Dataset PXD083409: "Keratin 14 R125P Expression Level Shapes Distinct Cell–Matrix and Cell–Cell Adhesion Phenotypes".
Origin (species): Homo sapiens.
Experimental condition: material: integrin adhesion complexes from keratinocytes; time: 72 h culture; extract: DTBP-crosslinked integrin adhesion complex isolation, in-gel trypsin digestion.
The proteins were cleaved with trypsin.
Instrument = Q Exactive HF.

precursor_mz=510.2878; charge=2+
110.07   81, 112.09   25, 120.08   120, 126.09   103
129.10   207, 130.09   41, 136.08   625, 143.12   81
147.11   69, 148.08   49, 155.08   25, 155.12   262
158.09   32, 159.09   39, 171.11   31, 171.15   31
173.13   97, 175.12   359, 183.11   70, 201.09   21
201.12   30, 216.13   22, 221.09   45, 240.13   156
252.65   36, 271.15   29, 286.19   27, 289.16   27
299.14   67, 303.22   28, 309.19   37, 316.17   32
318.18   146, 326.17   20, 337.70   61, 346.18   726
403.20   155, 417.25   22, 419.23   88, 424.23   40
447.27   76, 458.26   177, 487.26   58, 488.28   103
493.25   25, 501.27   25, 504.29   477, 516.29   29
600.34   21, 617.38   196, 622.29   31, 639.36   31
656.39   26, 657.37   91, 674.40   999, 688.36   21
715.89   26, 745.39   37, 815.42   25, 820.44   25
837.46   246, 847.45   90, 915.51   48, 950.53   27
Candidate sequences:
* S[Dehydrated]LYGLGGSKR (0.90)
Modifications: dehydration on S1
Elemental formula: C45H74N14O13
Intensity explained: 73%
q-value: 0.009
Observed mass: 1018.561 Da
Fragment assignments: 175.12 -> y_1 +R, 303.22 -> y_2 +K, 447.27 -> y_4 +GS, 504.29 -> y_5 +G, 252.65 -> y_5 2+, 617.38 -> y_6 +L, 309.19 -> y_6 2+, 674.40 -> y_7 +G, 337.70 -> y_7 2+, 837.46 -> y_8 +Y, 419.23 -> y_8 2+, 183.11 -> b_2 +S[Dehydrated]L, 346.18 -> b_3 +Y, 403.20 -> b_4 +G, 516.29 -> b_5 +L, 158.09 -> y_1-NH3, 286.19 -> y_2-NH3, 487.26 -> y_5-NH3, 656.39 -> y_7-H2O, 657.37 -> y_7-NH3, 155.12 -> a_2, 318.18 -> a_3, 488.28 -> a_5, 143.12 -> int GL-CO, 171.11 -> int GL, 216.13 -> int SK, 221.09 -> int YG, 112.09 -> imm(R-NH3), 136.08 -> imm(Y)